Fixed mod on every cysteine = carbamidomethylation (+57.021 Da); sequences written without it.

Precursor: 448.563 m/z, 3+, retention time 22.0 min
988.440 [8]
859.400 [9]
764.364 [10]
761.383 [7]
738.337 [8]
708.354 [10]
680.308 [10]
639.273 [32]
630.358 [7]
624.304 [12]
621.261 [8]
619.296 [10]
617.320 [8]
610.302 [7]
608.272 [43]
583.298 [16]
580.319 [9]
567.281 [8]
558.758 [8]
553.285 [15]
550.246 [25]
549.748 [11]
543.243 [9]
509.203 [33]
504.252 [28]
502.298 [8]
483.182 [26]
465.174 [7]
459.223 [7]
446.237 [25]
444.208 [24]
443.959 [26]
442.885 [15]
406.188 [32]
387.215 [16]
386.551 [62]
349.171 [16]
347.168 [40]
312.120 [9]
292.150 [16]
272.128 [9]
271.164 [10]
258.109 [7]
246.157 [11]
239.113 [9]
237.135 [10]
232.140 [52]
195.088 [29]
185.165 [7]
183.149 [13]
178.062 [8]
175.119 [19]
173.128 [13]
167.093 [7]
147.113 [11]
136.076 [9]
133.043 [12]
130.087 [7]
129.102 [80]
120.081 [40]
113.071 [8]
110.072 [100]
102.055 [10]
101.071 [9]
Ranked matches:
1. KVQEFEHVN[Deamidated]GR (99%)
Modifications: deamidation on N9 | Formula: C58H90N18O19 | Protein: Chromodomain-helicase-DNA-binding protein 4 (CHD4, Q14839) | Organism: Homo sapiens
Assigned peaks:
988.440 [8] y8
859.400 [9] y7
764.364 [10] ?
761.383 [7] b6
738.337 [8] ?
708.354 [10] ?
680.308 [10] ?
639.273 [32] ?
630.358 [7] ?
624.304 [12] ?
621.261 [8] ?
619.296 [10] ?
617.320 [8] ?
610.302 [7] ?
608.272 [43] ?
583.298 [16] y5
580.319 [9] ?
567.281 [8] ?
558.758 [8] y9^2
553.285 [15] ?
550.246 [25] y9-NH3^2
549.748 [11] y9-H2O^2
543.243 [9] ?
509.203 [33] ?
504.252 [28] ?
502.298 [8] ?
483.182 [26] ?
465.174 [7] ?
459.223 [7] ?
446.237 [25] y4
444.208 [24] ?
443.959 [26] ?
442.885 [15] prec-NH3^3
406.188 [32] ?
387.215 [16] ?
386.551 [62] ?
349.171 [16] ?
347.168 [40] y3
312.120 [9] ?
292.150 [16] y5^2
272.128 [9] ?
271.164 [10] ?
258.109 [7] ?
246.157 [11] ?
239.113 [9] ?
237.135 [10] ?
232.140 [52] y2
195.088 [29] ?
185.165 [7] ?
183.149 [13] ?
178.062 [8] ?
175.119 [19] y1
173.128 [13] ?
167.093 [7] ?
147.113 [11] ?
136.076 [9] ?
133.043 [12] ?
130.087 [7] ?
129.102 [80] ?
120.081 [40] Imm-F
113.071 [8] ?
110.072 [100] Imm-H
102.055 [10] Imm-E
101.071 [9] Imm-Q

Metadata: Species: Homo sapiens. Conditions of this sample: strain: U2OS; treatment: untreated; time: 0 h; extract: His10-SUMO-2 conjugate purification (denaturing). The proteins were cleaved with trypsin. Dissociation method: HCD.